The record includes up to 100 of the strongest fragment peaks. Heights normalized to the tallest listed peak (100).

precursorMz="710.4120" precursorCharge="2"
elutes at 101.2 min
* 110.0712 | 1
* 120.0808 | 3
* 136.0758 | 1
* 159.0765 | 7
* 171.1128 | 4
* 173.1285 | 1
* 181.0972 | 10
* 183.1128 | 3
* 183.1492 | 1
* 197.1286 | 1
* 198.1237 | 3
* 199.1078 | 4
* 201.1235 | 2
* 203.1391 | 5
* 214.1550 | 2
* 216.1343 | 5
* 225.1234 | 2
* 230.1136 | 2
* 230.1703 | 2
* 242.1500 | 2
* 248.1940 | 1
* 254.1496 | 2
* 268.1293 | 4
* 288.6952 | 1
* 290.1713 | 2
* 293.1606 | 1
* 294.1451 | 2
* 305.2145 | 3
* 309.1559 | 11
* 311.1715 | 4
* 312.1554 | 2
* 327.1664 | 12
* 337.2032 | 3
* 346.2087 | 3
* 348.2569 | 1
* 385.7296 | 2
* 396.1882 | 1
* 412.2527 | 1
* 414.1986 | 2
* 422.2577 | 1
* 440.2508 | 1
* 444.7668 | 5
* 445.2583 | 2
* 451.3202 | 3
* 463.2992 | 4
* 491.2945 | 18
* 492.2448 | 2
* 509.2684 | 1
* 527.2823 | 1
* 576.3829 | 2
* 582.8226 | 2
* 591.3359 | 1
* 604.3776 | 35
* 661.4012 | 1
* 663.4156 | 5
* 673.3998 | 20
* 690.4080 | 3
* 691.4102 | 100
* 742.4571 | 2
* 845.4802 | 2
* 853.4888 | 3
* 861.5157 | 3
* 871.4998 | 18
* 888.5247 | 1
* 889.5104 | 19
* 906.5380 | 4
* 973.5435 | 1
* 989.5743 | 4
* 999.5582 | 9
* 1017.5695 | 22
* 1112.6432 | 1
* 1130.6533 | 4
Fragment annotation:
159.08  int SA
171.11  int PT-CO
173.13  int LS-CO
181.10  int PT-H2O
183.11  int LS-H2O
199.11  int PT
201.12  int LS
203.14  y2
214.16  int QL-CO
230.11  int TQ
242.15  int QL
290.17  y3
305.21  cleaved tag
309.16  int PTQ-H2O
327.17  int PTQ
414.20  int SPTQ
440.25  int PTQL
463.30  a1
491.29  b1
527.28  int PTQLS
576.38  a2
604.38  b2
663.42  a3
673.40  b3-H2O
691.41  b3
861.52  a5
871.50  b5-H2O
889.51  b5
989.57  a6
999.56  b6-H2O
1017.57  b6
1112.64  b7-H2O
1130.65  b7
Top hit: [TMTpro]-WLSPTQLSAL
Confidence: 0.99
Molecular formula: C60[13C]7H107N13[15N]2O18
Share of listed intensity explained: 80%
Taxon: Rattus norvegicus
Precursor neutral mass: 1418.809 Da
Peptide ends: one end was not made by the enzyme
Residues whose order the peaks leave open: P4-T5, A9-L10

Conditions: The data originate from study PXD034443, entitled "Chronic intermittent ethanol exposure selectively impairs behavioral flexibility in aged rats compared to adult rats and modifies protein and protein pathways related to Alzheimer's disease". Sample origin: Rattus norvegicus. Experimental condition: material: hippocampus; time: young adult (8 weeks old at start); tmt mix: ethanol gavage and water gavage rats; fraction: 16. Protein digestion was performed with trypsin. Recorded on Q Exactive HF.